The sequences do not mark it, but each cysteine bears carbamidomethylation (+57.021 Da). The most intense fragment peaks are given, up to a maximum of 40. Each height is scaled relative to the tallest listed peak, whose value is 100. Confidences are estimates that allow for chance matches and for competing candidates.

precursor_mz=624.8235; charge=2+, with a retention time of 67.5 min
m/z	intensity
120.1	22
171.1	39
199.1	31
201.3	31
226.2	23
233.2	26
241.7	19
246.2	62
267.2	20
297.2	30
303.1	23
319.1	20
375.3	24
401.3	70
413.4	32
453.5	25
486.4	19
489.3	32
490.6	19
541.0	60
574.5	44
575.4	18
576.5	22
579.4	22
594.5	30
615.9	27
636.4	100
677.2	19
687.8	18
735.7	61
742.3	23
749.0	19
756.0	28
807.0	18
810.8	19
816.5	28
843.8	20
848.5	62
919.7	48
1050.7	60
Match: TPMALVFQDAR
Probability correct: 0.99
Modified residues: none
Calculated monoisotopic mass: 1247.6332 Da
Precursor error: -0.6 ppm
Matched intensity: 47%
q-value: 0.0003
Precursor neutral mass: 1247.632 Da
Order not shown by the fragments: L5-V6, Q8-D9, A10-R11
Peak identities:
246.2  y_2
489.3  y_4
636.4  y_5
319.1  y_5^2
848.5  y_7
919.7  y_8
1050.7  y_9
574.5  y_10^2
199.1  b_2
401.3  b_4
171.1  a_2
615.9  precursor-H2O^2
120.1  immonium F

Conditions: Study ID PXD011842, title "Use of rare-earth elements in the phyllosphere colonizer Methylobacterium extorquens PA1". organism=Methylorubrum extorquens PA1. Cells lysed in 8 M urea by sonication, reduced with TCEP, alkylated with iodoacetamide, trypsin-digested, C18-desalted; nanoLC on a 50 cm EASY-Spray C18 column, Orbitrap Fusion DDA top-speed with HCD and ion-trap MS2. The sample: strain: PA1; material: bacterial cells. The protease here was trypsin. The mass spectrometer used was Orbitrap Fusion, with HCD as the fragmentation method. Fragment masses are of low resolution, good to about 0.5 m/z.